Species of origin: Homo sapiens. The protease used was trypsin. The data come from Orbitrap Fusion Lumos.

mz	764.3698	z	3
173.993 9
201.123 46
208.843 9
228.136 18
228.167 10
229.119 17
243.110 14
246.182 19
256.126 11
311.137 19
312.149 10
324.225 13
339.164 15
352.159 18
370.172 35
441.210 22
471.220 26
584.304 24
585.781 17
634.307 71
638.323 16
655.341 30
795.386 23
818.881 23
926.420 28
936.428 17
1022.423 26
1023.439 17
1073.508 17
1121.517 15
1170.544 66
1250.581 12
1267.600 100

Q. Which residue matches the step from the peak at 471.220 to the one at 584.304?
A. The peaks are 113.084 apart, matching leucine or isoleucine (L/I) with residue mass 113.084.

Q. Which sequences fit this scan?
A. DLQNLAPGTNPPFMTFDGEVK, high, 99%

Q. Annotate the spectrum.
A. 201.123: a2; 228.136: int(NL); 229.119: b2; 243.110: int(QN); 246.182: y2; 339.164: b3-H2O; 370.172: int(PGTN); 471.220: b4; 584.304: b5; 585.781: y10++; 634.307: y11++; 638.323: b6-NH3; 655.341: b6; 795.386: y7; 818.881: y15++; 926.420: y8; 1073.508: y9; 1170.544: y10; 1250.581: y11-NH3; 1267.600: y11

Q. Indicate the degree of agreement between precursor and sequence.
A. The theoretical m/z is 764.3719, which gives an error of -2.8 ppm.

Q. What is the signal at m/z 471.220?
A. The peak at m/z 471.220 belongs to b4, i.e. the first 4 residues (DLQN), charge 1+.

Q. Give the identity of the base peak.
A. The peak at m/z 1267.600 comes from y11, that is, the last 11 residues (PPFMTFDGEVK), charge 1+.